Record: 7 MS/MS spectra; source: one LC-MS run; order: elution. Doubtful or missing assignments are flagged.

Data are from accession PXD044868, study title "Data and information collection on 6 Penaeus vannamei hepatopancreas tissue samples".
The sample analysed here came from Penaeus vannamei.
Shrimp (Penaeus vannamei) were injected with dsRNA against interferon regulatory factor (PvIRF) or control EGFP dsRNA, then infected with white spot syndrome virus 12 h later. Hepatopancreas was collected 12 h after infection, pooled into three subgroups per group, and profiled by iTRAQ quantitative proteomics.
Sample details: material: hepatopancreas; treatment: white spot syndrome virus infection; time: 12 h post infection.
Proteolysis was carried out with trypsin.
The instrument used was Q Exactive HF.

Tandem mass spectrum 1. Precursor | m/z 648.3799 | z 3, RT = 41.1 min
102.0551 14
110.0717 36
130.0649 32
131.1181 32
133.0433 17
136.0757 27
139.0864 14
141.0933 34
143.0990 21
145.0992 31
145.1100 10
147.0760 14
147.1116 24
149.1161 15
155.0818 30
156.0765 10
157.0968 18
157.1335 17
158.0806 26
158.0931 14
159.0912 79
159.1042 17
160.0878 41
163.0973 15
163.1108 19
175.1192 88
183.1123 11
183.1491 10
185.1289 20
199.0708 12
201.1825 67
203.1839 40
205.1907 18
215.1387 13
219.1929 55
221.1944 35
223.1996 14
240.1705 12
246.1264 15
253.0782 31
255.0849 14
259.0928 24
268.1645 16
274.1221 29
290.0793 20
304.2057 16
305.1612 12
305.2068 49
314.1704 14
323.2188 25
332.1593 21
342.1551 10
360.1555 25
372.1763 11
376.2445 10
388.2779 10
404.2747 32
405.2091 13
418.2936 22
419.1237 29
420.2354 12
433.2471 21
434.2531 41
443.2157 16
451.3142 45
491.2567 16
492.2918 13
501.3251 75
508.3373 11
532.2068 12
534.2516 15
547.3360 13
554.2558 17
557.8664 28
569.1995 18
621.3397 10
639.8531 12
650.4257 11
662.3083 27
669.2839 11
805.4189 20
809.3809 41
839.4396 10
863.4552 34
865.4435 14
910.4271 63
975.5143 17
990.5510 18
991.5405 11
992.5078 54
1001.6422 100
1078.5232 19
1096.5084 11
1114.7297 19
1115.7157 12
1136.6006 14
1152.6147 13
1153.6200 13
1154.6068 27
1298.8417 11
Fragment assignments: 175.1192 (y1 +R), 1001.6422 (y6), 501.3251 (y6^2), 1114.7297 (y7 +I), 557.8664 (y7^2), 1298.8417 (y9 +AI), 274.1221 (b2 +IC(+57.02)), 532.2068 (b4 +EE), 158.0931 (y1-NH3), 246.1264 (a2), 102.0551 (imm(E)), 133.0433 (imm(C(cam)))
Peptide call: IC(+57.02)EEIAIIPSK(+304.21)PLR
Probability: 75%

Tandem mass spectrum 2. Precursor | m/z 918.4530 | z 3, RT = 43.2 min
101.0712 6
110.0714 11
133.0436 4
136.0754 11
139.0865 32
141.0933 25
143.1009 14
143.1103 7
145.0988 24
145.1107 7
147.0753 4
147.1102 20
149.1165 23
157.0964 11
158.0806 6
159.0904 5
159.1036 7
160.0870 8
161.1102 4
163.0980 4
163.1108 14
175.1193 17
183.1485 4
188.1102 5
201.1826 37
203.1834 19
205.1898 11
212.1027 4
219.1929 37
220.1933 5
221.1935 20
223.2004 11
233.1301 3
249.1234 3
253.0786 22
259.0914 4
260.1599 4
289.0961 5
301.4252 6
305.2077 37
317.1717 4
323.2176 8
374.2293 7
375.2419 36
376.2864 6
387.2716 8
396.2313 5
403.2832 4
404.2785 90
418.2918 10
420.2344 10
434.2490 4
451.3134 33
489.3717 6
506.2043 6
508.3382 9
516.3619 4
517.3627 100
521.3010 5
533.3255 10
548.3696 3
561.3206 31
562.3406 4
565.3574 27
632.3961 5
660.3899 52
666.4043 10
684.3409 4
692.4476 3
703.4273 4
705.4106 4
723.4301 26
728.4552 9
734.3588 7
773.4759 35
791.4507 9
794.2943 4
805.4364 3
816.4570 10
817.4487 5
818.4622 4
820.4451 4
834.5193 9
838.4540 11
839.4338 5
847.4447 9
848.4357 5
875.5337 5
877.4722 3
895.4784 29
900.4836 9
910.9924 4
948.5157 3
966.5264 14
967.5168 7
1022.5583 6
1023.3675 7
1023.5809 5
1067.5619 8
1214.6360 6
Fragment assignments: 451.3134 (y1 +K(+304.21)), 508.3382 (y2 +G), 565.3574 (y3 +G), 666.4043 (y4 +T), 723.4301 (y5 +G), 838.4540 (y6 +N(+0.98)), 895.4784 (y7 +G), 966.5264 (y8 +A), 1067.5619 (y9 +T), 1214.6360 (y10 +F), 404.2785 (b1 +(+304.21)-V), 517.3627 (b2 +I), 728.4552 (b4 +PN), 875.5337 (b5 +F), 1022.5583 (b6 +M(+15.99)), 705.4106 (y5-H2O), 820.4451 (y6-H2O), 877.4722 (y7-H2O), 948.5157 (y8-H2O), 376.2864 (a1), 489.3717 (a2), 506.2043 (int PNFM(+15.99)), 794.2943 (int PNFM(+15.99)C(+57.02)Q), 101.0712 (imm(Q)), 133.0436 (imm(C(cam)))
Peptide call: (+304.21)-VIPNFM(+15.99)C(+57.02)QGGDFTAGN(+0.98)GTGGK(+304.21)
Probability: 99%

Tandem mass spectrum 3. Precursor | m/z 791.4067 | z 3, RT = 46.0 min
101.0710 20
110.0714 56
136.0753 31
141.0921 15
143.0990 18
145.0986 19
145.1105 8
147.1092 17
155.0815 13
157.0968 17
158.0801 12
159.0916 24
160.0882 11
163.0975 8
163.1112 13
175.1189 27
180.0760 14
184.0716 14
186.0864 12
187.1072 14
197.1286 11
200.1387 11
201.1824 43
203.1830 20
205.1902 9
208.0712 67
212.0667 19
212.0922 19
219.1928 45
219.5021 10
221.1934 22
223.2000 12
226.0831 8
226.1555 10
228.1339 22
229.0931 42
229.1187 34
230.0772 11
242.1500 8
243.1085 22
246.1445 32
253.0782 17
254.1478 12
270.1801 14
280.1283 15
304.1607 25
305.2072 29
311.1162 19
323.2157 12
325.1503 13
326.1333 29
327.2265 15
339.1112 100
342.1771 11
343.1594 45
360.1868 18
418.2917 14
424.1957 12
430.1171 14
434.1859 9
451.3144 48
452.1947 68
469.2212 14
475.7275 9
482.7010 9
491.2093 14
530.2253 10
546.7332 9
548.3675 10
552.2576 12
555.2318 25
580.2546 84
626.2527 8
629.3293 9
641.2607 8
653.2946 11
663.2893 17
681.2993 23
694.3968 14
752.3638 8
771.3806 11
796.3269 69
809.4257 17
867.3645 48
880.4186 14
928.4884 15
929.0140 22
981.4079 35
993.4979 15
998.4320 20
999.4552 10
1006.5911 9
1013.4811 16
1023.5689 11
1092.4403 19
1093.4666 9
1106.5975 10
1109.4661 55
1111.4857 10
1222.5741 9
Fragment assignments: 175.1189 (y1 +R), 304.1607 (y2 +E), 653.2946 (y5 +YEG), 752.3638 (y6 +V), 880.4186 (y7 +Q), 993.4979 (y8 +I), 1106.5975 (y9 +L), 771.3806 (b4), 1013.4811 (b6 +NQ), 101.0710 (imm(Q)), 136.0753 (imm(Y))
Peptide call: (+304.21)-TYSDNQPGVLIQVYEGER
Probability: 65%

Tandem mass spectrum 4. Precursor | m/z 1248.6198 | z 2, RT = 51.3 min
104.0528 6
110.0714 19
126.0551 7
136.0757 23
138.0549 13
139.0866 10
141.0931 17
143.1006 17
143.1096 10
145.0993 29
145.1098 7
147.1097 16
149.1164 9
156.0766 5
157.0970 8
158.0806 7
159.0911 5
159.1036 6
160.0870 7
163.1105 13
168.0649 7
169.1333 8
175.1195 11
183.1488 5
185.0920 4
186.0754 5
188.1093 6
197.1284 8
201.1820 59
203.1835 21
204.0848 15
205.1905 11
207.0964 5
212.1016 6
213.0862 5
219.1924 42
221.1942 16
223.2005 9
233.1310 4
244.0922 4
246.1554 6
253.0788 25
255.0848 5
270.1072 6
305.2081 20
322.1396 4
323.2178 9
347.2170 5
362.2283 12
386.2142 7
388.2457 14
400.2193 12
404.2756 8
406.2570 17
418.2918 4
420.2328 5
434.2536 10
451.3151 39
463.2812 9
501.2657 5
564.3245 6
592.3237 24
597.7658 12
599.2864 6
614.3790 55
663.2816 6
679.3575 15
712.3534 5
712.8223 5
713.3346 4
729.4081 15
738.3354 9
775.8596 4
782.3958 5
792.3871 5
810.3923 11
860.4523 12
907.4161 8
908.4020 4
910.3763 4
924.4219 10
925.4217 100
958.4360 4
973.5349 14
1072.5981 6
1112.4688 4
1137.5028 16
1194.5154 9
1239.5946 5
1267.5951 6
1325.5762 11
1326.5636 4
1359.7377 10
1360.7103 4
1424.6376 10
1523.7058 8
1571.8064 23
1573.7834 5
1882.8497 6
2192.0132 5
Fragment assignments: 451.3151 (y1 +K(+304.21)), 614.3790 (y2 +Y), 729.4081 (y3 +D), 860.4523 (y4 +M), 973.5349 (y5 +L), 1072.5981 (y6 +V), 1359.7377 (y9 +GMV), 1571.8064 (y11 +PD), 406.2570 (b1 +(+304.21)-T), 463.2812 (b2 +G), 592.3237 (b3 +E), 679.3575 (b4 +S), 810.3923 (b5 +M), 925.4217 (b6 +D), 1137.5028 (b8 +PD), 1194.5154 (b9 +G), 1325.5762 (b10 +M), 1424.6376 (b11 +V), 1523.7058 (b12 +V), 1882.8497 (b15 +LMD), 792.3871 (b5-H2O), 907.4161 (b6-H2O), 564.3245 (a3), 782.3958 (a5), 1239.5946 (precursor-H2O^2), 270.1072 (int PDG), 599.2864 (int PDGMVV), 104.0528 (imm(M)), 136.0757 (imm(Y))
Peptide call: (+304.21)-TGESMDPDGMVVLMDYK(+304.21)
Probability: 99%

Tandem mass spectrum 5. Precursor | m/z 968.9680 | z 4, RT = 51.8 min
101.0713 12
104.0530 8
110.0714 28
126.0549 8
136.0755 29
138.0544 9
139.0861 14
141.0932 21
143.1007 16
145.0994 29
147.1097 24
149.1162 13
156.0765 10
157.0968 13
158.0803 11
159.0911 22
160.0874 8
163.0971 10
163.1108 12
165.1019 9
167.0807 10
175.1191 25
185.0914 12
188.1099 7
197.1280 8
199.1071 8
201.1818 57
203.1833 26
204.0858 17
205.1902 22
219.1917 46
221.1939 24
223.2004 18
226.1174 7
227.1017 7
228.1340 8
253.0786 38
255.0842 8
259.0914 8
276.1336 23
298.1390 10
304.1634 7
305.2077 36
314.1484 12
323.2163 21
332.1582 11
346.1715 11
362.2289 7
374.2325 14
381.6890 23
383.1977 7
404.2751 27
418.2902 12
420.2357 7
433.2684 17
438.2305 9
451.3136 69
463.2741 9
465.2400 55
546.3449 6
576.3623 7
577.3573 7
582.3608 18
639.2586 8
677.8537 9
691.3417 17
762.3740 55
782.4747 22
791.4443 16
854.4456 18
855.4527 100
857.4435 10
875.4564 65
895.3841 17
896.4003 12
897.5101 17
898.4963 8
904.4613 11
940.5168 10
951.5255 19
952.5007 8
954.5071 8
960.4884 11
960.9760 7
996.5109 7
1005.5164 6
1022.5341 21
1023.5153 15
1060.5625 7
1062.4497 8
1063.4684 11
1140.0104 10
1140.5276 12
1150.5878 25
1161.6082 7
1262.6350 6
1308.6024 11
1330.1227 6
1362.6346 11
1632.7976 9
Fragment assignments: 451.3136 (y1 +K(+304.21)), 582.3608 (y2 +M), 782.4747 (y4 +SI), 897.5101 (y5 +N(+0.98)), 1060.5625 (y6 +Y), 1161.6082 (y7 +T), 1140.0104 (y17^2), 465.2400 (b1 +(+304.21)-C(+57.02)), 691.3417 (b3 +PE), 762.3740 (b4 +A), 875.4564 (b5 +L), 1022.5341 (b6 +F), 1150.5878 (b7 +Q), 857.4435 (b5-H2O), 298.1390 (int PEA), 314.1484 (int PSF-H2O), 332.1582 (int PSF), 101.0713 (imm(Q)), 104.0530 (imm(M)), 110.0714 (imm(H)), 136.0755 (imm(Y))
Peptide call: (+304.21)-C(+57.02)PEALFQPSFLGM(+15.99)ESC(+57.02)GIHETTYN(+0.98)SIMK(+304.21)
Probability: 75%
Not ruled out: (+304.21)-C(+57.02)PEALFQPSFLGMESC(+57.02)GIH(+15.99)ETTYN(+0.98)SIMK(+304.21) (prob. 5%); (+304.21)-C(+57.02)PEALFQP(+15.99)SFLGMESC(+57.02)GIHETTYN(+0.98)SIMK(+304.21) (prob. 5%)
Too few site-determining ions to place the modification firmly.

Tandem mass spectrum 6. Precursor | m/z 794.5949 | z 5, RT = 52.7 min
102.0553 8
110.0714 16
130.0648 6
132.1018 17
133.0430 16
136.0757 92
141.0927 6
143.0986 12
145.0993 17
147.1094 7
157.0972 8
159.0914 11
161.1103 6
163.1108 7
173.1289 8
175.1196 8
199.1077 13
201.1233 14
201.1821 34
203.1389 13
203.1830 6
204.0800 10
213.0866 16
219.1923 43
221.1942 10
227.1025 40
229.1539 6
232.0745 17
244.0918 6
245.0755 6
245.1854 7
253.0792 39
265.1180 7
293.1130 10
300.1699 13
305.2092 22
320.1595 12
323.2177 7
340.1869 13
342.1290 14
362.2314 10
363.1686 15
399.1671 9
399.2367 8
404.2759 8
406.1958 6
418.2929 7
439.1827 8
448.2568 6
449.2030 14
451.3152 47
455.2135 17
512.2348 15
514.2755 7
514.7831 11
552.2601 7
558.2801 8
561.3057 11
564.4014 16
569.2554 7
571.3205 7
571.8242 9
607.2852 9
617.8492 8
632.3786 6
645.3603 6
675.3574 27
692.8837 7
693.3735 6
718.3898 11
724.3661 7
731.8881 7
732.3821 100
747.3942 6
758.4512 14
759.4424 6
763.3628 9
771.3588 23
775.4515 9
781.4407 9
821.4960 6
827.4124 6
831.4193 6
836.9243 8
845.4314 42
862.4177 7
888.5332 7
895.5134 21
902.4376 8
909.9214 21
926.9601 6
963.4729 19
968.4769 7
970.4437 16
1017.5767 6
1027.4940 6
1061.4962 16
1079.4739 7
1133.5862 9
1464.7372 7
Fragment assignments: 132.1018 (y1 +L), 203.1389 (y2 +A), 363.1686 (y3 +C(+57.02)), 1464.7372 (y9), 362.2314 (b1 +(+304.21)-G), 645.3603 (b3 +PW), 758.4512 (b4 +I), 895.5134 (b5 +H), 448.2568 (b5^2), 561.3057 (b7^2 +PE), 617.8492 (b8^2 +I), 675.3574 (b9^2 +D), 732.3821 (b10^2 +N), 845.4314 (b12^2 +PE), 926.9601 (b13^2 +Y), 724.3661 (y9-NH3^2), 836.9243 (b12-NH3^2), 968.4769 (b14-H2O^2), 340.1869 (int PEI), 342.1290 (int DPE), 406.1958 (int EIY), 439.1827 (int PDPE), 455.2135 (int PEID), 569.2554 (int PEIDN), 102.0553 (imm(E)), 110.0714 (imm(H)), 133.0430 (imm(C(cam))), 136.0757 (imm(Y)), 159.0914 (imm(W))
Peptide call: (+304.21)-GPWIHPEIDNPEYTPDPEIYK(+304.21)YDEVC(+57.02)AL
Probability: 99%

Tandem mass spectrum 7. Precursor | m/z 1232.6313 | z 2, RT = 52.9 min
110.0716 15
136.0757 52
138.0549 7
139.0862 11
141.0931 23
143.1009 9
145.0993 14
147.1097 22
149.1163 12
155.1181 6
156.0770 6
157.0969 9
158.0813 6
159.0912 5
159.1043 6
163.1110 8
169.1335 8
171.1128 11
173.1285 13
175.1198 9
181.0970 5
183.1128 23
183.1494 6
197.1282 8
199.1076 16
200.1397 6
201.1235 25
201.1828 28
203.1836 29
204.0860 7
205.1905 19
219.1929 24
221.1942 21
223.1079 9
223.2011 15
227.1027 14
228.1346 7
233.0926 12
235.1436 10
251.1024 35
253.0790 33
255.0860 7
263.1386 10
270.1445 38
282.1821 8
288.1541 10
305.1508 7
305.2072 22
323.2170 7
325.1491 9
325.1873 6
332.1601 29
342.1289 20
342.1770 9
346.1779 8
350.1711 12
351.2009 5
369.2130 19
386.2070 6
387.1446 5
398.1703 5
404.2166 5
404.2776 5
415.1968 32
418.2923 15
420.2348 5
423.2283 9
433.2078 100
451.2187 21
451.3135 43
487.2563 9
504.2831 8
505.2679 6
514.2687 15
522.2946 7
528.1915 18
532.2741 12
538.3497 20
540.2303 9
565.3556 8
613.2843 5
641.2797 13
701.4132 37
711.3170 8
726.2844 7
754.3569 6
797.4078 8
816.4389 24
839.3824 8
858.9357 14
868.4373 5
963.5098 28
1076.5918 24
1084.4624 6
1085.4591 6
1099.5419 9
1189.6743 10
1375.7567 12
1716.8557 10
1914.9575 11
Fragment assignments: 451.3135 (y1 +K(+304.21)), 538.3497 (y2 +S), 701.4132 (y3 +Y), 816.4389 (y4 +D), 963.5098 (y5 +F), 1076.5918 (y6 +L), 1189.6743 (y7 +I), 1716.8557 (y12), 858.9357 (y12^2), 1914.9575 (y14 +PT), 251.1024 (b2 +YS), 350.1711 (b3 +V), 451.2187 (b4 +T), 233.0926 (b2-H2O), 332.1601 (b3-H2O), 433.2078 (b4-H2O), 532.2741 (b5-H2O), 223.1079 (a2), 270.1445 (int SVT-H2O), 288.1541 (int SVT), 342.1289 (int PED), 528.1915 (int PEDGE), 540.2303 (int PTPED), 641.2797 (int PEDGEI), 136.0757 (imm(Y))
Peptide call: YSVTVPTPEDGEILFDYSK(+304.21)
Probability: 99%